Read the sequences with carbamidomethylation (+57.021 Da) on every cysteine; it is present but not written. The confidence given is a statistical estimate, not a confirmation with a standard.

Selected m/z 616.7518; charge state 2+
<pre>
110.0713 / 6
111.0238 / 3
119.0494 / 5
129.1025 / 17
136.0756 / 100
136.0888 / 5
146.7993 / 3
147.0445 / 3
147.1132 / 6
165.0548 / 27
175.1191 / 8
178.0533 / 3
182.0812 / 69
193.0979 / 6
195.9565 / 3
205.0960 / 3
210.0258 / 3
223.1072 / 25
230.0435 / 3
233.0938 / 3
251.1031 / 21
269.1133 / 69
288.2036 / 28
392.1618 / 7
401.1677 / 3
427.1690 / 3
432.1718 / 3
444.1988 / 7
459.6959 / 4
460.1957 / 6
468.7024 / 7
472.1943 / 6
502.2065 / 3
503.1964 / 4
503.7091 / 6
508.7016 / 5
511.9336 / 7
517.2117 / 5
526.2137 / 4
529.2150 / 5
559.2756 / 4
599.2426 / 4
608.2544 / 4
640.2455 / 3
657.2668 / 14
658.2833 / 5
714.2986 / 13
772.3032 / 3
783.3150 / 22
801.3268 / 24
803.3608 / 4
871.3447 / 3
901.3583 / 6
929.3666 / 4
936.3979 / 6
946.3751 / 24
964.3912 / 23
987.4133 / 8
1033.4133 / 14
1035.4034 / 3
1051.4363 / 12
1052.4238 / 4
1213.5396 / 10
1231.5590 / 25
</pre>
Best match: GYNHGQGSYSY
Confidence: high
Mods: none | Precursor error: -0.3 ppm | Matched intensity: 59% | Backbone bonds with an ion: 6 of 10 | Protein match: Interleukin enhancer-binding factor 3 (ILF3, Q12906) | Protein's organism: Homo sapiens | Precursor neutral mass: 1231.489 Da | Specificity: one end was not made by the enzyme | Residues the ladder does not order: G1-H4, Q6-G7
Peak annotations: 110.0713 immonium H; 136.0756 immonium Y; 182.0812 y1; 193.0979 a2; 251.1031 y2-18; 269.1133 y2; 392.1618 b8-18^2; 401.1677 b8^2; 432.1718 y3; 444.1988 a4; 472.1943 b4; 517.2117 b10-18^2; 526.2137 b10^2; 529.2150 b5; 640.2455 b6-17; 714.2986 b7; 783.3150 b8-18; 801.3268 b8; 936.3979 a9; 946.3751 b9-18; 964.3912 b9; 1033.4133 b10-18

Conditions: The sample was obtained from Homo sapiens. Proteins were proteolysed with trypsin. Acquisition was done on LTQ Orbitrap Elite. Processing: isotope clusters collapsed and converted to charge 1; other peaks left as measured.